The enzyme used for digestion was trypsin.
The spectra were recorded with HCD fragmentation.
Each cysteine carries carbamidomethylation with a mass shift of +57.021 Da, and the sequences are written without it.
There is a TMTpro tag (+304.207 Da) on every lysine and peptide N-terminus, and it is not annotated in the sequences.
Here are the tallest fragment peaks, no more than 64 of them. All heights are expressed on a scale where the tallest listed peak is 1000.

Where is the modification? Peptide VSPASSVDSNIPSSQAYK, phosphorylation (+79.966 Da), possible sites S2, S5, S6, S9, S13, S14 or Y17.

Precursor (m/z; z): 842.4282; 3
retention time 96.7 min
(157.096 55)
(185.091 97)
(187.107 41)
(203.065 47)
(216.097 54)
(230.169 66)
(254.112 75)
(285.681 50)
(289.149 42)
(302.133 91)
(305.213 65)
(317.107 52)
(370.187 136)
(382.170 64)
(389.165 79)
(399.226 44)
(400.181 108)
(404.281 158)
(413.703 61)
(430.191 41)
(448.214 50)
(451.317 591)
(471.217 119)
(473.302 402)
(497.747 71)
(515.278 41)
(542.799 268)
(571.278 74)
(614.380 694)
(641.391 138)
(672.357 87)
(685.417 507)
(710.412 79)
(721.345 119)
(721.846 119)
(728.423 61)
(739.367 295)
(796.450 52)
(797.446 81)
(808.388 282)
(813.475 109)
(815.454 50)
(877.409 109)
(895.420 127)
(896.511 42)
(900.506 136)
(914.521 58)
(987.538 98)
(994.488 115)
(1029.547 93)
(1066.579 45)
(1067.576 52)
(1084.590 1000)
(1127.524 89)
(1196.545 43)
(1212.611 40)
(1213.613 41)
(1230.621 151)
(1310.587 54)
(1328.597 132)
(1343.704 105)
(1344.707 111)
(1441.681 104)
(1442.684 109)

On the basis of b2 at 571.278 and b4 at 739.367, the site that fits is S2, not S5. Agreement with b2 at 571.278 and b4 at 739.367 is found for S2 but not for S6. b2 at 571.278, b4 at 739.367 and b8 at 1127.524 can be matched with the modification on S2, but not with it on S9. S2 bears the modification, and the peptide is VS(ph)PASSVDSNIPSSQAYK.

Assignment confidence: firm
Peak annotations: 157.10 PS-CO internal, 185.09 PS internal, 187.11 SV internal, 203.07 DS internal, 216.10 SQ internal, 302.13 SVD internal, 305.21 cleaved tag, 317.11 DSN internal, 389.17 SSVD internal, 400.18 PSSQ internal, 404.28 b1, 430.19 DSNI internal, 451.32 y1, 471.22 PSSQA internal, 473.30 b2-H3PO4, 542.80 y7²⁺, 571.28 b2, 614.38 y2, 641.39 b4-H3PO4, 685.42 y3, 728.42 b5-H3PO4, 739.37 b4, 796.45 y4-NH3, 808.39 b5-H2O, 813.48 y4, 815.45 b6-H3PO4, 895.42 b6-H2O, 900.51 y5, 914.52 b7-H3PO4, 987.54 y6, 994.49 b7-H2O, 1029.55 b8-H3PO4, 1066.58 y7-H2O, 1067.58 y7-H2O 13C, 1084.59 y7, 1127.52 b8, 1196.55 b9-H2O, 1230.62 b10-H3PO4, 1310.59 b10-H2O, 1328.60 b10, 1343.70 b11-H3PO4, 1344.71 b11-H3PO4 13C, 1441.68 b11, 1442.68 b11 13C